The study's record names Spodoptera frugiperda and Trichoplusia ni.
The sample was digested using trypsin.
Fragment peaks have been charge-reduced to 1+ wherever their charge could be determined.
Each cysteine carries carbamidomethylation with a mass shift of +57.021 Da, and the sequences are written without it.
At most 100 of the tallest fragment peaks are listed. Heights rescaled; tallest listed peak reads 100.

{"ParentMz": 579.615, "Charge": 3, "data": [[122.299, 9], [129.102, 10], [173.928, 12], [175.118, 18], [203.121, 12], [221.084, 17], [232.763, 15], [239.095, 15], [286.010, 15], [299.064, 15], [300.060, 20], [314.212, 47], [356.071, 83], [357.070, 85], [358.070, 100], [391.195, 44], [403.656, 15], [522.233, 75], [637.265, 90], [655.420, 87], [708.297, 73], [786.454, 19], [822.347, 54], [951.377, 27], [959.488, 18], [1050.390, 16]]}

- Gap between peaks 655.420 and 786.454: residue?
  A difference of 131.034 is observed; it matches methionine (M), residue mass 131.040.

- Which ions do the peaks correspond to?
  637.265	y5
655.420	b6
522.233	y4
708.297	y6
822.347	y7
391.195	y3
951.377	y8
786.454	b7
175.118	y1
129.102	b2^2+

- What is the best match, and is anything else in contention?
  1. KKVEAVMENADMSER	secure, 99%

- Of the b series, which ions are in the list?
  b2, b6 and b7.

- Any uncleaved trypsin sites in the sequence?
  2, C-terminal to K1 and K2.

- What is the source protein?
  Putative rRNA methyltransferase (LOC118266731, A0A2H1VBU3, Spodoptera frugiperda), residues 743 to 757 (other genes whose proteins hold it: 1).